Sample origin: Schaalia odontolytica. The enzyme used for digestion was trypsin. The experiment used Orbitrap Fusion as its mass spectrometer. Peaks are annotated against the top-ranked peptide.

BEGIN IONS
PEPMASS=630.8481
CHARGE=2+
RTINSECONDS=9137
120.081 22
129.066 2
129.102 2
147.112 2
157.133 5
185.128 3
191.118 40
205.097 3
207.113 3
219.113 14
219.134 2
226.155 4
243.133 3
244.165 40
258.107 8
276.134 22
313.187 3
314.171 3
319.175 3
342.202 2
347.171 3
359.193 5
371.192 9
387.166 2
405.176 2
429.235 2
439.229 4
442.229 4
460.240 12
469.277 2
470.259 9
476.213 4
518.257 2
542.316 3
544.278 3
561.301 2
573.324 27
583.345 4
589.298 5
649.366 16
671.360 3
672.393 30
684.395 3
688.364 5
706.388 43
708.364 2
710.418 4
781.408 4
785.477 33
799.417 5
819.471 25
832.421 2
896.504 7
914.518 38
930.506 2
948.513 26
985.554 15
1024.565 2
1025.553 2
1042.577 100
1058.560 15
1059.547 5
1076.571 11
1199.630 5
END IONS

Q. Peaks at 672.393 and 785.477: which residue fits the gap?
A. For a gap of 113.084, the match is leucine or isoleucine (L/I), with residue mass 113.084.

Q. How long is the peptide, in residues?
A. 12 residues.

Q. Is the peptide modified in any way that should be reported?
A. No reportable modification.

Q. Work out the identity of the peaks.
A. y1+ +K at 147.112, y2+ +P at 244.165, y3+ +D at 359.193, y4+ +T at 460.240, y5+ +L at 573.324, y6+ +V at 672.393, y7+ +L at 785.477, y8+ +E at 914.518, y9+ +A at 985.554, y10+ +G at 1042.577, b2+ +AF at 219.113, b3+ +G at 276.134, b4+ +A at 347.171, b5+ +E at 476.213, b6+ +L at 589.298, b7+ +V at 688.364, y1-H2O+ at 129.102, y2-H2O+ at 226.155, y4-H2O+ at 442.229, y8-H2O+ at 896.504, y10-H2O+ at 1024.565, y10-NH3+ at 1025.553, a2+ at 191.118, a4+ at 319.175, a6+ at 561.301, GA internal at 129.066, FG internal at 205.097, EL internal at 243.133, GAE internal at 258.107, AEL internal at 314.171, ELV internal at 342.202, GAEL internal at 371.192, FGAE internal at 405.176, VLTD internal at 429.235, immonium F at 120.081

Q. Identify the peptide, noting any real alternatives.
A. AFGAELVLTDPK 99%

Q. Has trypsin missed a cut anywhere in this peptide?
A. Zero.